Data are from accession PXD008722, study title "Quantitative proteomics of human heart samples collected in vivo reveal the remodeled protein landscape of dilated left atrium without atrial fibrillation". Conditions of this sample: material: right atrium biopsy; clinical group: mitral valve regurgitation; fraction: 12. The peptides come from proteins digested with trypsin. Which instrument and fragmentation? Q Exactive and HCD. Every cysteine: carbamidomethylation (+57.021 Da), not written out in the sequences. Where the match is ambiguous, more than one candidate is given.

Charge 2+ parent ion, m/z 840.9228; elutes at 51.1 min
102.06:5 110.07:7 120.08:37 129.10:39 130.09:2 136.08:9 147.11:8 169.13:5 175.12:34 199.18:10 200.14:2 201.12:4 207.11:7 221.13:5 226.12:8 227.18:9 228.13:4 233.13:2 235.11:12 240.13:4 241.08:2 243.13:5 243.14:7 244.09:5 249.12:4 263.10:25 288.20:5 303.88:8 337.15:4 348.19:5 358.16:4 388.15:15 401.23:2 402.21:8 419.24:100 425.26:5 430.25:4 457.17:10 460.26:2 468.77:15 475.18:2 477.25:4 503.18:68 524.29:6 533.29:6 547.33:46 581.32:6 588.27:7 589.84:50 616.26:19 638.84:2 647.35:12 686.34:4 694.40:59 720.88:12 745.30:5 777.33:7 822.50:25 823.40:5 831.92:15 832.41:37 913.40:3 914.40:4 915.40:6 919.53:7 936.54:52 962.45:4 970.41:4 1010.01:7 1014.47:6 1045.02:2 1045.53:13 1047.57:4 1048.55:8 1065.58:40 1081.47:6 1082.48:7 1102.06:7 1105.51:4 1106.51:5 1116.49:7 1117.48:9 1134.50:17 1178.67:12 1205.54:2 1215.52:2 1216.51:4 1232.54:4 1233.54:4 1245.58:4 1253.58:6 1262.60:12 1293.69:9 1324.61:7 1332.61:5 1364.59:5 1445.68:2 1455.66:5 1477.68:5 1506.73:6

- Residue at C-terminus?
  Residue: arginine (R).

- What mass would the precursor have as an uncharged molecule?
  The m/z less the proton mass (1.00728), all multiplied by 2, is 1679.831 Da.

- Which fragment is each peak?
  [(102.06, "Imm-E"), (120.08, "Imm-F"), (175.12, "y1"), (235.11, "internal-FD-28"), (241.08, "b2"), (243.13, "internal-LE"), (243.14, "internal-NK"), (244.09, "internal-EN"), (263.10, "internal-FD"), (358.16, "internal-DLE"), (388.15, "b3"), (401.23, "y3-18"), (402.21, "y3-17"), (419.24, "y3"), (460.26, "y7-17^2+"), (468.77, "y7^2+"), (475.18, "a4"), (503.18, "b4"), (524.29, "y8-18^2+"), (533.29, "y8^2+"), (547.33, "y4"), (581.32, "y9-17^2+"), (588.27, "a5"), (589.84, "y9^2+"), (616.26, "b5"), (638.84, "y10-17^2+"), (647.35, "y10^2+"), (694.40, "y5"), (720.88, "y11^2+"), (745.30, "b6"), (822.50, "y6"), (831.92, "parent-18^2+"), (832.41, "parent-17^2+"), (936.54, "y7"), (970.41, "b8-17"), (1047.57, "y8-18"), (1048.55, "y8-17"), (1065.58, "y8"), (1106.51, "a9"), (1116.49, "b9-18"), (1117.48, "b9-17"), (1134.50, "b9"), (1178.67, "y9"), (1245.58, "b10-17"), (1262.60, "b10"), (1293.69, "y10"), (1506.73, "b12")]

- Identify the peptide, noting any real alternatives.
  [Gln->pyro-Glu]-QEFDLENKFKPFR
Confidence: 99%

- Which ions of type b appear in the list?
  b2, b3, b4, b5, b6, b9, b10 and b12.

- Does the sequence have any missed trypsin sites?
  1: after K8.